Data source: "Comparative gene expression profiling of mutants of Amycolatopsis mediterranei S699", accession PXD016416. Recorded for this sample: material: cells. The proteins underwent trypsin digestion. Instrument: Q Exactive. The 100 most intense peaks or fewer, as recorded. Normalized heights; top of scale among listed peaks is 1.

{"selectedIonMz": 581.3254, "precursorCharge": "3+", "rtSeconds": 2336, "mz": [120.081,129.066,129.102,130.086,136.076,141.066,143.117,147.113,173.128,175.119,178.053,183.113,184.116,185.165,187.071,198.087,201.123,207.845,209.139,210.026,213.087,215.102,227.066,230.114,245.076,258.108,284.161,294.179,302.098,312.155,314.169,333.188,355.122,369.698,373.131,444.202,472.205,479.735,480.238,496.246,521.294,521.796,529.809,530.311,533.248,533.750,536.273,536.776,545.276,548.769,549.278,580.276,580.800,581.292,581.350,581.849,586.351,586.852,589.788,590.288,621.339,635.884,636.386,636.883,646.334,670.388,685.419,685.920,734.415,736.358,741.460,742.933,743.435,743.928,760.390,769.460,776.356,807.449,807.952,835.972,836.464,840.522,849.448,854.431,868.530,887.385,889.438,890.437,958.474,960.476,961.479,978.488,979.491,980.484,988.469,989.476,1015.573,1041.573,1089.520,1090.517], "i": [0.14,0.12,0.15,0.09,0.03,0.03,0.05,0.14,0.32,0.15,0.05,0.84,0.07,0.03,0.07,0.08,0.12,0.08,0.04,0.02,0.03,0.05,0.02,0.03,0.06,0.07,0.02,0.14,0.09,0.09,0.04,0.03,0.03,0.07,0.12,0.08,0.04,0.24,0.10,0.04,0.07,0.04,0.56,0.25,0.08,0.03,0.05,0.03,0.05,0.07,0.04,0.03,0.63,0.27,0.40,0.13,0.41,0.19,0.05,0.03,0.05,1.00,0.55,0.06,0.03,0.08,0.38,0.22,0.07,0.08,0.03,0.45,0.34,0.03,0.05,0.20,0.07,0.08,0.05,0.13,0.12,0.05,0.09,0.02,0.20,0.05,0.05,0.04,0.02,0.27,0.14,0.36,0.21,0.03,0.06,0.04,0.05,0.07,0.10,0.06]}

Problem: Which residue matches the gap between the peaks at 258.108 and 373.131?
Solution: Observed 115.023, residue mass 115.027, matched to aspartate (D).

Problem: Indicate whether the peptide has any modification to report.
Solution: Modifications to report: none.

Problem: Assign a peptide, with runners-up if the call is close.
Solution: AGEDVVIPARPVTVYR (prob. 0.99)

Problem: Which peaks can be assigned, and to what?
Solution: b2 = 129.066, imm. Y = 136.076, y1 = 175.119, a3 = 230.114, b3 = 258.108, int GED = 302.098, int DVV = 314.169, b4-H2O = 355.122, b4 = 373.131, b5 = 472.205, y9-NH3^2+ = 521.294, y9-NH3^2+ M+1 = 521.796, y9^2+ = 529.809, y9^2+ M+1 = 530.311, y10^2+ = 586.351, y10^2+ M+1 = 586.852, y11^2+ = 635.884, y11^2+ M+1 = 636.386, y11^2+ M+2 = 636.883, y12^2+ = 685.419, y12^2+ M+1 = 685.920, y6 = 734.415, y13^2+ = 742.933, y13^2+ M+1 = 743.435, y14^2+ = 807.449, y14^2+ M+1 = 807.952, y15^2+ = 835.972

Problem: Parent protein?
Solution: tRNA pseudouridine synthase B (truB, A0A9R0P296), residues 121 to 136.

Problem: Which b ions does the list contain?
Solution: b2, b3, b4 and b5.

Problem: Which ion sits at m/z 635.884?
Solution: m/z: 635.884 | Ion: y11^2+ | Description: the last 11 residues (VIPARPVTVYR), charge 2+